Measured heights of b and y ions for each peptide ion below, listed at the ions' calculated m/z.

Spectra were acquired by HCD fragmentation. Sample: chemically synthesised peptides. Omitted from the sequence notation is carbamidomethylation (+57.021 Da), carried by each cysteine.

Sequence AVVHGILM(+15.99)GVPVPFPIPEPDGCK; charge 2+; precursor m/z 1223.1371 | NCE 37
147.1128/0.04 "y1"
171.1128/0.04 "b2"
307.1435/0.07 "y2"
364.1649/0.34 "y3"
407.2401/0.19 "b4"
464.2616/0.42 "b5"
479.1919/0.06 "y4"
576.2446/1.00 "y5"
577.3456/0.32 "b6"
690.4297/0.21 "b7"
705.2872/0.05 "y6"
802.3400/0.94 "y7"
837.4651/0.07 "b8"
894.4866/0.15 "b9"
915.4241/0.03 "y8"
993.5550/0.22 "b10"
1012.4768/0.20 "y9"
1090.6078/0.01 "b11"
1159.5452/0.03 "y10"
1189.6761/0.05 "b12"
1256.5980/0.14 "y11"
1433.7974/0.01 "b14"
1452.7191/0.06 "y13"

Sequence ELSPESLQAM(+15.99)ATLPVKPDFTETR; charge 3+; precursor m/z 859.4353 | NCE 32
175.1190/0.07 "y1"
243.1339/0.23 "b2"
276.1666/0.19 "y2"
330.1660/0.09 "b3"
405.2092/0.03 "y3"
427.2187/0.06 "b4"
433.2061/0.03 "y7(2+)"
497.2536/0.13 "y8(2+)"
506.2569/0.03 "y4"
595.3142/0.36 "y10(2+)"
651.8563/0.08 "y11(2+)"
653.3253/0.27 "y5"
702.3801/0.06 "y12(2+)"
737.8986/0.11 "y13(2+)"
768.3522/0.04 "y6"
811.4163/0.08 "y14(2+)"
846.9349/0.28 "y15(2+)"
865.4050/0.91 "y7"
910.9642/0.23 "y16(2+)"
967.5062/0.09 "y17(2+)"
993.5000/0.18 "y8"
1011.0222/0.31 "y18(2+)"
1075.5436/0.12 "y19(2+)"
1092.5684/0.19 "y9"
1124.0699/0.24 "y20(2+)"
1167.5859/0.10 "y21(2+)"
1189.6212/1.00 "y10"
1302.7052/0.15 "y11"
1403.7529/0.12 "y12"
1474.7900/0.09 "y13"
1692.8625/0.03 "y15"

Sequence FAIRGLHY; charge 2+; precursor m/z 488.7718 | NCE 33
182.0812/0.23 "y1"
219.1128/0.12 "b2"
319.1401/0.34 "y2"
379.7190/0.03 "y6(2+)"
398.2348/0.47 "b7(2+)"
415.2376/0.09 "y7(2+)"
488.2980/0.09 "b4"
545.3195/0.13 "b5"
645.3467/0.08 "y5"
658.4035/1.00 "b6"
758.4308/0.21 "y6"
795.4624/0.28 "b7"
829.4679/0.21 "y7"

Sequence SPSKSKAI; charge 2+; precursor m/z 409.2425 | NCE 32
132.1019/0.42 "y1"
185.0921/0.50 "b2"
203.1390/0.21 "y2"
244.1292/0.04 "b5(2+)"
317.2001/0.10 "y6(2+)"
331.2340/0.08 "y3"
343.6952/0.12 "b7(2+)"
365.7265/1.00 "y7(2+)"
400.2191/0.16 "b4"
418.2660/0.24 "y4"
487.2511/0.07 "b5"
546.3610/0.21 "y5"
633.3930/0.60 "y6"
686.3832/0.17 "b7"
730.4457/0.11 "y7"

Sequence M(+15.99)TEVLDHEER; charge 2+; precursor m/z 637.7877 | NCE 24
175.1190/0.16 "y1"
249.0903/0.70 "b2"
304.1616/0.41 "y2"
378.1329/0.37 "b3"
399.6907/0.04 "y6(2+)"
433.2041/0.14 "y3"
449.2249/0.02 "y7(2+)"
477.2014/0.45 "b4"
513.7462/0.22 "y8(2+)"
564.2700/0.10 "y9(2+)"
570.2631/0.45 "y4"
590.2854/0.13 "b5"
685.2900/0.75 "y5"
705.3124/0.12 "b6"
798.3741/1.00 "y6"
842.3713/0.07 "b7"
897.4424/0.66 "y7"
971.4139/0.22 "b8"
1026.4851/0.52 "y8"
1100.4564/0.09 "b9"
1127.5327/0.11 "y9"

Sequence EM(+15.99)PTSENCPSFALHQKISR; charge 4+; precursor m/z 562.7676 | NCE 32
175.1190/0.05 "y1"
262.1510/0.04 "y2"
277.0853/0.10 "b2"
375.2350/0.04 "y3"
384.7274/0.10 "y6(2+)"
428.5788/0.11 "y11(3+)"
441.2694/0.05 "y7(2+)"
475.1857/0.06 "b4"
476.7880/0.12 "y8(2+)"
481.9224/0.04 "y12(3+)"
503.3300/0.06 "y4"
550.3222/0.19 "y9(2+)"
562.2177/0.01 "b5"
562.9509/0.04 "y14(3+)"
593.8382/0.32 "y10(2+)"
631.3886/0.14 "y5"
642.3646/1.00 "y11(2+)"
657.9950/0.04 "y17(3+)"
691.2603/0.09 "b6"
722.3799/0.08 "y12(2+)"
768.4475/0.22 "y6"
779.4014/0.03 "y13(2+)"
805.3033/0.04 "b7"
881.5316/0.08 "y7"
887.4387/0.03 "y15(2+)"
937.9625/0.01 "y16(2+)"
952.5687/0.08 "y8"
1099.6371/0.03 "y9"
1186.6691/0.02 "y10"
1283.7219/0.01 "y11"

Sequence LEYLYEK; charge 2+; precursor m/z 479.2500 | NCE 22
147.1128/0.02 "y1"
243.1339/0.52 "b2"
276.1554/0.03 "y2"
358.1867/0.02 "y5(2+)"
406.1973/0.06 "b3"
439.2187/0.09 "y3"
519.2813/0.01 "b4"
552.3028/0.09 "y4"
715.3661/1.00 "y5"
844.4087/0.27 "y6"

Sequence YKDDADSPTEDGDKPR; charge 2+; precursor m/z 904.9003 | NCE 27
272.1717/0.40 "y2"
292.1656/0.20 "b2"
400.2667/0.80 "y3"
407.1925/0.20 "b3"
522.2195/0.40 "b4"
572.3151/0.60 "y5"
687.3420/0.20 "y6"
701.8077/0.20 "y13(2+)"
708.2835/0.60 "b6"
759.3212/0.40 "y14(2+)"
795.3156/0.40 "b7"
1014.4850/0.80 "y9"
1101.5171/1.00 "y10"
1216.5441/0.40 "y11"
1237.4855/0.20 "b11"
1287.5812/0.40 "y12"
1402.6080/0.20 "y13"
1409.5339/0.40 "b13"
1517.6350/0.40 "y14"

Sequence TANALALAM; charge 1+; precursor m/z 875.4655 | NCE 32
150.0583/0.03 "y1"
173.0921/0.15 "b2"
221.0954/0.09 "y2"
287.1350/0.48 "b3"
334.1795/0.05 "y3"
358.1721/1.00 "b4"
471.2562/0.37 "b5"
542.2933/0.69 "b6"
655.3774/0.23 "b7"
726.4145/0.08 "b8"

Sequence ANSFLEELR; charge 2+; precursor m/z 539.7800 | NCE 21
175.1190/0.10 "y1"
186.0873/0.70 "b2"
273.1194/0.29 "b3"
288.2030/0.12 "y2"
330.1898/0.03 "y5(2+)"
403.7240/0.02 "y6(2+)"
417.2456/0.19 "y3"
420.1878/0.09 "b4"
447.2400/0.12 "y7(2+)"
504.2614/0.13 "y8(2+)"
533.2719/0.09 "b5"
546.2882/0.70 "y4"
659.3723/1.00 "y5"
662.3144/0.03 "b6"
791.3570/0.02 "b7"
806.4407/0.46 "y6"
893.4727/0.93 "y7"
904.4411/0.02 "b8"
1007.5156/0.02 "y8"

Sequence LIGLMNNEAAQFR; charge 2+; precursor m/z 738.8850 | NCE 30
175.1190/0.10 "y1"
227.1754/0.36 "b2"
284.1969/0.71 "b3"
322.1874/0.17 "y2"
397.2809/0.10 "b4"
450.2459/0.19 "y3"
521.2831/0.29 "y4"
528.3214/0.03 "b5"
540.7482/0.07 "y9(2+)"
592.3202/0.43 "y5"
625.8010/0.04 "y11(2+)"
682.3430/0.05 "y12(2+)"
721.3628/0.26 "y6"
835.4057/0.38 "y7"
949.4486/0.89 "y8"
1080.4891/1.00 "y9"
1193.5731/0.09 "y10"
1250.5946/0.97 "y11"
1363.6787/0.01 "y12"

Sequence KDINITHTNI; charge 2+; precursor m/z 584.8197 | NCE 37
132.1019/0.13 "y1"
244.1292/1.00 "b2"
246.1448/0.46 "y2"
343.1976/0.03 "b6(2+)"
347.1925/0.21 "y3"
357.2133/0.59 "b3"
411.7271/0.46 "b7(2+)"
462.2509/0.38 "b8(2+)"
471.2562/0.23 "b4"
484.2514/0.90 "y4"
519.2723/0.28 "b9(2+)"
584.3402/0.62 "b5"
585.2991/0.72 "y5"
685.3879/0.74 "b6"
698.3832/0.18 "y6"
812.4261/0.36 "y7"
822.4468/0.46 "b7"
923.4945/0.13 "b8"
925.5101/0.18 "y8"
1037.5375/0.05 "b9"
1040.5371/0.26 "y9"

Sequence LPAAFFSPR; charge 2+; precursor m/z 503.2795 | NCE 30
175.1190/0.02 "y1"
211.1441/0.17 "b2"
272.1717/0.04 "y2"
282.1812/0.09 "b3"
327.1739/0.01 "y5(2+)"
353.2183/0.06 "b4"
359.2037/0.14 "y3"
446.7374/1.00 "y8(2+)"
500.2867/0.01 "b5"
506.2722/0.27 "y4"
653.3406/0.39 "y5"
724.3777/0.59 "y6"
795.4148/0.78 "y7"
892.4676/0.24 "y8"